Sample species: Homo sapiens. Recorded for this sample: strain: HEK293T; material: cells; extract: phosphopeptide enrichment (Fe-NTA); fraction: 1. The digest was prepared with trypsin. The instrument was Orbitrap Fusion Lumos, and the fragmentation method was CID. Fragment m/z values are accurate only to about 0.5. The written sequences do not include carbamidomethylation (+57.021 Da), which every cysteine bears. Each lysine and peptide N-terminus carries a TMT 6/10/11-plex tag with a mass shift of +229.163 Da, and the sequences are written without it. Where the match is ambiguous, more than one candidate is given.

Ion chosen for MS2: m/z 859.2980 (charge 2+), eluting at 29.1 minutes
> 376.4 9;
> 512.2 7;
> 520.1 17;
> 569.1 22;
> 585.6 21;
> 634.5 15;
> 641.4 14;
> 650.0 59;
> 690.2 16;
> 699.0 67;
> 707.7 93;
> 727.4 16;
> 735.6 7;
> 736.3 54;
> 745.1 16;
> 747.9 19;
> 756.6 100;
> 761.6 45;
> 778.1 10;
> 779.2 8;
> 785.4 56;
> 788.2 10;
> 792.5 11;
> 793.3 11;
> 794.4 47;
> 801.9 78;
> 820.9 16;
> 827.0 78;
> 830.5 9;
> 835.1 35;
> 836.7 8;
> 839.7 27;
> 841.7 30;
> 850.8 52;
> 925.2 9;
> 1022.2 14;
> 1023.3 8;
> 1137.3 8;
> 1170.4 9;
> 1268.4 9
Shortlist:
1. S[Phospho]DHEEDNMEDGM | 0.99
PTMs: phosphorylation on S1; Theoretical neutral mass: 1716.5847 Da; Share of listed intensity explained: 42%; Cleavages seen: 6 of 11; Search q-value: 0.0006; From protein: Zinc finger E-box-binding homeobox 2 (ZEB2, O60315); Organism: Homo sapiens; Precursor neutral mass: 1716.581 Da
Marked peaks: b2 (512.2), b8++ (634.5), b9-H3PO4++ (650.0), b9++ (699.0), b10-H3PO4++ (707.7), b11-H3PO4++ (736.3), b10++ (756.6), b4 (778.1), precursor-H2O++ (850.8), b6 (1022.2), b6 isotope (1023.3)